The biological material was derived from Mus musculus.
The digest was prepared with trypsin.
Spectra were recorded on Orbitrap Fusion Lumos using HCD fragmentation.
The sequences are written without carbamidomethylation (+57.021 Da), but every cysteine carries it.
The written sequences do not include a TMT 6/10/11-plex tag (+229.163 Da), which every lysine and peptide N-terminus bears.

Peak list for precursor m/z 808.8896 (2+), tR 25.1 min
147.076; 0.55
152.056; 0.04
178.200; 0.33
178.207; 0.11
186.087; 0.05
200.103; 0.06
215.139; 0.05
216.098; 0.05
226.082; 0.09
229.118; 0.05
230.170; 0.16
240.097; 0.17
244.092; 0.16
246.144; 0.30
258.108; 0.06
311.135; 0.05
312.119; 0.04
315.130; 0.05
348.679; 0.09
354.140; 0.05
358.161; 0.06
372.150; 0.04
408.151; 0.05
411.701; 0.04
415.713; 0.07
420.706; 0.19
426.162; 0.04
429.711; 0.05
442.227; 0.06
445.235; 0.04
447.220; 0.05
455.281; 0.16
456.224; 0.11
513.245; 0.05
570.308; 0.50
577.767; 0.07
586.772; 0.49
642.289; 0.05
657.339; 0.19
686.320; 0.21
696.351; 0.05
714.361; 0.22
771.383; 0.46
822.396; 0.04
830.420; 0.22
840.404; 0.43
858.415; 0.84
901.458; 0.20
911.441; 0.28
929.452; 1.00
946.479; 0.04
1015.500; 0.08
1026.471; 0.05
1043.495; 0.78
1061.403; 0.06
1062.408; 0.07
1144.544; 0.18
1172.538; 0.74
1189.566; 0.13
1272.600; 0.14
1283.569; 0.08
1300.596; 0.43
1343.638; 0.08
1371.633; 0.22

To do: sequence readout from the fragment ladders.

Precursor m/z = 808.8896, charge = 2+, neutral mass = 1615.765 Da.

Beginning at a proton (1.007), read the b ions from the N-terminus:
b2 455.281: +454.274 = tentatively P + Q, after taking off the terminal +229.16, order unknown
b3 570.308: +115.027 = D
b4 657.339: +87.031 = S
b5 714.361: +57.022 = G
b6 771.383: +57.022 = G
b7 858.415: +87.032 = S
b8 929.452: +71.037 = A
b9 1043.495: +114.043 = N
b10 1172.538: +129.043 = E
b11 1300.596: +128.058 = Q
b12 1371.633: +71.037 = A
Step from the final b ion to the whole peptide (MH+ - H2O): 227.13 = tentatively A + R, or L/I + N, or Q + V, order unknown

Sequence with mass gaps: <454.274>DSGGSANEQA<227.13>.

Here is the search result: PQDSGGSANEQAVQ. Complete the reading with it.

454.274 = [TMT6plex]-PQ (calculated 454.274)
227.13 = VQ (calculated 227.127)
Peptide mass: 1615.764 Da (calculated).

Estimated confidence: very high, 99%
Fragment assignments: y1 at 147.076 | AN internal at 186.087 | QA internal at 200.103 | GSA internal at 216.098 | y2-NH3 at 229.118 | cleaved tag at 230.170 | EQ-H2O internal at 240.097 | QD internal at 244.092 | y2 at 246.144 | EQ internal at 258.108 | ANE internal at 315.130 | NEQ-H2O internal at 354.140 | NEQ internal at 372.150 | b2 at 455.281 | b3 at 570.308 | b4 at 657.339 | b5-H2O at 696.351 | b5 at 714.361 | b6 at 771.383 | a7 at 830.420 | b7-H2O at 840.404 | b7 at 858.415 | a8 at 901.458 | b8-H2O at 911.441 | b8 at 929.452 | a9 at 1015.500 | b9-NH3 at 1026.471 | b9 at 1043.495 | a10 at 1144.544 | b10 at 1172.538 | a11 at 1272.600 | b11-NH3 at 1283.569 | b11 at 1300.596 | a12 at 1343.638 | b12 at 1371.633